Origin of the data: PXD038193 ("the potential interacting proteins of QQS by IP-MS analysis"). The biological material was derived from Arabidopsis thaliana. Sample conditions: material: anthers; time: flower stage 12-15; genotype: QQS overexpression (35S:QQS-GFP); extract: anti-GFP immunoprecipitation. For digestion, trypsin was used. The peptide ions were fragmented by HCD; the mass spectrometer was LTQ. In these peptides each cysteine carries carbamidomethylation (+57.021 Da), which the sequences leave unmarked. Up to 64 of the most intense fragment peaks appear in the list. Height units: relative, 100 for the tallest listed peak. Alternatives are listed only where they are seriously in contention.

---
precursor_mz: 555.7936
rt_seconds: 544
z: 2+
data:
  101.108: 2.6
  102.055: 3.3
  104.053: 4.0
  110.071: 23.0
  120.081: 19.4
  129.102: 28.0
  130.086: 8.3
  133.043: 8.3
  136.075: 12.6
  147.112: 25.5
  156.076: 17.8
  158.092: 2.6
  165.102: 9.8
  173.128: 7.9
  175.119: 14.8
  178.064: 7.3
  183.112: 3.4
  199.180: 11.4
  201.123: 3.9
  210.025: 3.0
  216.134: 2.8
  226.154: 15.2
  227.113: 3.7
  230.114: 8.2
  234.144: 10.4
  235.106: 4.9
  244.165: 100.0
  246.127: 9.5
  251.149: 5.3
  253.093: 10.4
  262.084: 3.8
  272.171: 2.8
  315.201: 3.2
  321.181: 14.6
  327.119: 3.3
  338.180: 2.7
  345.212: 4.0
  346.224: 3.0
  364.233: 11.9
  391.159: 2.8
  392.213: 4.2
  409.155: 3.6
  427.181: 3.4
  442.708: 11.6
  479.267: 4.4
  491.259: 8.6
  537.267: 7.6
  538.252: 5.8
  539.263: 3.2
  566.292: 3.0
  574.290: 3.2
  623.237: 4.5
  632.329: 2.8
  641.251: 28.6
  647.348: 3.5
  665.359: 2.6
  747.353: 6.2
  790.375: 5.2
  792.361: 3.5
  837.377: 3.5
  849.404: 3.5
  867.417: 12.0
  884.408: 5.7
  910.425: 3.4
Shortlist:
1. LIHDSVSDPK - firm
Mods: none; Elemental formula: C48H79N13O17; Calculated mass: 1109.5717 Da; Explained intensity: 51%; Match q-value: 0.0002; Neutral mass: 1109.573 Da
Peak assignments:
| m/z | ion |
|---|---|
| 244.165 | y(2) |
| 129.102 | y(1)-H2O |
| 147.112 | y(1) |
| 110.071 | imm. H |
| 226.154 | y(2)-H2O |
| 867.417 | b(8) |
| 364.233 | b(3) |
| 442.708 | y(8)(2+) |
| 199.180 | a(2) |
| 253.093 | HD internal |
| 130.086 | y(1)-NH3 |
| 747.353 | y(7) |
| 884.408 | y(8) |
| 251.149 | IH internal |
| 647.348 | b(6)-H2O |
| 849.404 | b(8)-H2O |
| 566.292 | b(5) |
| 346.224 | b(3)-H2O |
| 632.329 | y(6) |
| 101.108 | imm. K |
| 665.359 | b(6) |